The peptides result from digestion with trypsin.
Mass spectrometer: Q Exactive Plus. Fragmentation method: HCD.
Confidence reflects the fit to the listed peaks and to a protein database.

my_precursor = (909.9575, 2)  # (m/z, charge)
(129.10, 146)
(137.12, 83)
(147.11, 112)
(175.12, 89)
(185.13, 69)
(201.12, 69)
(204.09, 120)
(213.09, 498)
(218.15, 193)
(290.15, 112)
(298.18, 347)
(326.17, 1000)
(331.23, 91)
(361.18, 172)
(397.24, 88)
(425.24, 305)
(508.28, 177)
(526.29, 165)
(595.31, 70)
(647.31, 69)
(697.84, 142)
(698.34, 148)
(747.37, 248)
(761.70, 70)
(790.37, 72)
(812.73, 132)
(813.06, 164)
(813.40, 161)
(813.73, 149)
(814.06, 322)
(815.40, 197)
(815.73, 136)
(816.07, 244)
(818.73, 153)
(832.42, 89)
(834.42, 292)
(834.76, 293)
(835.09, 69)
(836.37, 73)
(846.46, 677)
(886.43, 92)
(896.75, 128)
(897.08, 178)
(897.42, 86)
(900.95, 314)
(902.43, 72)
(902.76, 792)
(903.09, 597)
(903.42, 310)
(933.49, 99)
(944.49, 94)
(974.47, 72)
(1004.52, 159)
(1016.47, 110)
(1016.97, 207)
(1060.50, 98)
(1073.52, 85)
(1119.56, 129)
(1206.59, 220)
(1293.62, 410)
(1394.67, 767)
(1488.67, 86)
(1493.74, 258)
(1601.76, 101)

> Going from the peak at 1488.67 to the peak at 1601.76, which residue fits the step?
Measured gap 113.09 versus residue mass 113.08: a match to leucine or isoleucine (L/I).

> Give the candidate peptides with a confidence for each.
(+26.02)-EGIVTSSDASEKEEIAK, 90%

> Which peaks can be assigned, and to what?
147.11 (y1), 218.15 (y2), 331.23 (y3), 846.46 (y7), 933.49 (y8), 1004.52 (y9), 1119.56 (y10), 1206.59 (y11), 1293.62 (y12), 647.31 (y12++), 1394.67 (y13), 697.84 (y13++), 1493.74 (y14), 747.37 (y14++), 832.42 (y16++), 213.09 (b2), 326.17 (b3), 425.24 (b4), 526.29 (b5), 1488.67 (b14), 1601.76 (b15), 129.10 (y1-H2O), 201.12 (y2-NH3), 508.28 (b5-H2O), 595.31 (b6-H2O), 298.18 (a3), 397.24 (a4), 900.95 (precursor-H2O++), 185.13 (int. IA), 698.34 (y13++ isotope)

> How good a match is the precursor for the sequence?
Compared with the calculated m/z (909.9520), the error amounts to +6.0 ppm.

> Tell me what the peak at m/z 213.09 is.
m/z 213.09 is labelled b2, which refers to the first 2 residues (EG), charge 1+.

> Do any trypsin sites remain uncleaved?
Yes, 1: after K12.

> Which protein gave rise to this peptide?
Heat shock protein 75 kDa, mitochondrial (Trap1, A1Z6L9), residues 438 to 454.